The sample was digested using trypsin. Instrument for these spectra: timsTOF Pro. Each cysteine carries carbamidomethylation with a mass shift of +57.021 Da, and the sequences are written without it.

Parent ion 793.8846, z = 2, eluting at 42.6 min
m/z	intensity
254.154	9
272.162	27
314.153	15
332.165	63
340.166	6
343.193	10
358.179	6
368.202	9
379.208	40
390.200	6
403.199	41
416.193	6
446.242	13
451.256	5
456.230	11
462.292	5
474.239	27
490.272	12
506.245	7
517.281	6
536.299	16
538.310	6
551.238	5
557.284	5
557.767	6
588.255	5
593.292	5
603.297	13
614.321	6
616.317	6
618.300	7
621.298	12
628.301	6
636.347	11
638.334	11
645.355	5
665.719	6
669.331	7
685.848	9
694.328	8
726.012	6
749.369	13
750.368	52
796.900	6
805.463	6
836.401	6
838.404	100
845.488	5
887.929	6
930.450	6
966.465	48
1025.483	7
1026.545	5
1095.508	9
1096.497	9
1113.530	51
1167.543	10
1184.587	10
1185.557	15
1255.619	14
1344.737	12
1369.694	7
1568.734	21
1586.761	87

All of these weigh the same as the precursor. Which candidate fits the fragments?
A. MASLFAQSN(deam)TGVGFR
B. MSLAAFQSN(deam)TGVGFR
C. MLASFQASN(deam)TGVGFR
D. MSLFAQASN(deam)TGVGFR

B. Ion matches (b and y): 9 for A, 14 for B, 7 for C and 8 for D.

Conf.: 0.98
Assigned peaks: {"379.208": "y3", "636.347": "y6", "838.404": "y8", "966.465": "y9", "1113.530": "y10", "1184.587": "y11", "1255.619": "y12", "628.301": "y12(2+)", "332.165": "b3", "403.199": "b4", "474.239": "b5", "621.298": "b6", "749.369": "b7", "836.401": "b8", "1095.508": "y10-H2O", "1096.497": "y10-NH3", "1167.543": "y11-NH3", "314.153": "b3-H2O", "456.230": "b5-H2O", "603.297": "b6-H2O", "446.242": "a5", "1586.761": "prec", "272.162": "internal-SLA"}